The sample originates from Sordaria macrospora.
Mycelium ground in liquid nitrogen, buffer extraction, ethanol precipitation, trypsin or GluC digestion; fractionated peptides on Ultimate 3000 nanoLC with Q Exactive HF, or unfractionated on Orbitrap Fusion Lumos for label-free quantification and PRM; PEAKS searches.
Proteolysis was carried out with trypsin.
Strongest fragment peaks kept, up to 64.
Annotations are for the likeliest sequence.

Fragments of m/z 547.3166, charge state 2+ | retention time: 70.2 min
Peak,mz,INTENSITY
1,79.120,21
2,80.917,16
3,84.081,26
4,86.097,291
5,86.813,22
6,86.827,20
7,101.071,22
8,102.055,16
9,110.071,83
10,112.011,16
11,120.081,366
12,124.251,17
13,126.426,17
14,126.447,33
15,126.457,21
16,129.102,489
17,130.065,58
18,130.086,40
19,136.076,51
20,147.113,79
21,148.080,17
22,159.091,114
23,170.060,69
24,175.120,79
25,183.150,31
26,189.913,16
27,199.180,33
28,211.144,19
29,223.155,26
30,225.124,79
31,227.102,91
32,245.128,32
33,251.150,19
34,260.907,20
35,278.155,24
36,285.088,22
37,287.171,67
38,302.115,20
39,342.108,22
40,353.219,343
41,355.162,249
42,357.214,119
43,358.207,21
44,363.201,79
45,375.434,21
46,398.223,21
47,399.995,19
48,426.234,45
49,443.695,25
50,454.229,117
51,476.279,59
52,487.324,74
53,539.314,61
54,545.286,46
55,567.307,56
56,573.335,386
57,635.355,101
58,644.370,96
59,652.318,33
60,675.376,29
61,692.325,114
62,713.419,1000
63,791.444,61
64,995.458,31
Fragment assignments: 147.113 = y1 +K, 487.324 = y4 +QVL, 713.419 = y6 +PE, 357.214 = y6++, 225.124 = b2 +[-17.0265]-QL, 129.102 = y1-H2O, 130.086 = y1-NH3, 363.201 = b4-H2O, 355.162 = internal-PEQ, 454.229 = internal-VPEQ, 84.081 = imm K-NH3, 86.097 = imm L/I, 101.071 = imm Q, 102.055 = imm E
Best match: [-17.0265]-QLGVPEQVLK [0.90]
Mods: cyclisation to pyroglutamate on the N-terminus
Elemental formula: C50H84N12O15
Mass error: +0.7 ppm
Backbone bonds with an ion: 4 of 9
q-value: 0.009
Protein's organism: Sordaria macrospora
Order taken from the database: Q1-L2, G3-V4, P5-E6, Q7-L9
Looks chimeric with: LHFFM[+15.9949]VGFAPLTSR [z=3] - 175.120 = y1, 251.150 = b2, 476.279 = y4, 545.286 = b4, 573.335 = y5, 644.370 = y6, 692.325 = b5, 791.444 = y7